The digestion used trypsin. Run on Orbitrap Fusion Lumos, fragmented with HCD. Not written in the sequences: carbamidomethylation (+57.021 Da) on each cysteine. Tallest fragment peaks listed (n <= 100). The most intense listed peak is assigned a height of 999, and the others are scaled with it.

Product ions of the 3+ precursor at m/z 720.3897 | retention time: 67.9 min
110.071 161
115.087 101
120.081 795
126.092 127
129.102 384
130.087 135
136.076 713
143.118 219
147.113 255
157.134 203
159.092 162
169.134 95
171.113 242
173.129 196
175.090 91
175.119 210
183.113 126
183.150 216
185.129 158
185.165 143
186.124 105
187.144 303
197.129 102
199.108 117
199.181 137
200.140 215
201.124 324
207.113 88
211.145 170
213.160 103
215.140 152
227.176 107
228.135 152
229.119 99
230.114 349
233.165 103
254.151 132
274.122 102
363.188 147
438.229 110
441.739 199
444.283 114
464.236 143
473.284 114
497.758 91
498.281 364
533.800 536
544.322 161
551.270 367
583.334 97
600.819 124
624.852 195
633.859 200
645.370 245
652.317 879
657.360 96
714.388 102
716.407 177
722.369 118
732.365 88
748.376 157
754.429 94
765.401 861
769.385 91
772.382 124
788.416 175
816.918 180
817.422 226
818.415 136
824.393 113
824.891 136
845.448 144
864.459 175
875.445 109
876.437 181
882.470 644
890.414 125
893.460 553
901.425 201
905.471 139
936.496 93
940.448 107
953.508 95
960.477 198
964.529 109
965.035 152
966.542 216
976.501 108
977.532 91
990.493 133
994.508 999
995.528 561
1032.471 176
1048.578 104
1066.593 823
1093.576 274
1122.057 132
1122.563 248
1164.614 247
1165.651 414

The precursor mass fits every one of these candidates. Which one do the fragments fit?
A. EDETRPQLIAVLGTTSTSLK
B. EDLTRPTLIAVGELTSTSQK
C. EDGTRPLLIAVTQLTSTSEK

C fits best.

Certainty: 0.99
Peak identities: y9 (994.51), y6 (652.32), y7 (765.40), b10 (1066.59), b8 (882.47), y8 (893.46), b10(2+) (533.80), b11 (1165.65), y1-H2O (129.10), y5 (551.27), b9(2+) (498.28), internal TQ (230.11), internal VT (201.12), internal LT-CO (187.14), y10 (1093.58), y1 (147.11), y11 (1164.61), internal AV (171.11), internal AV-CO (143.12), internal PL-CO (183.15), internal IA-CO (157.13), b12(2+) (633.86), b8(2+) (441.74), internal VT-CO (173.13), b12-H2O(2+) (624.85), y8-NH3 (876.44), b8-H2O (864.46), internal PL (211.15), internal IA (185.13), y7-NH3 (748.38), internal LT (215.14), y3 (363.19), y4 (464.24), internal LL-CO (199.18), y1-NH3 (130.09), internal VT-H2O (183.11), y8-H2O(2+) (438.23), y8-H2O (875.45), y9-H2O (976.50), internal LL (227.18), b10-H2O (1048.58), internal LT-H2O (197.13), parent-H2O(3+) (714.39), b11(2+) (583.33), b14(2+) (754.43), b7 (769.39), y9(2+) (497.76)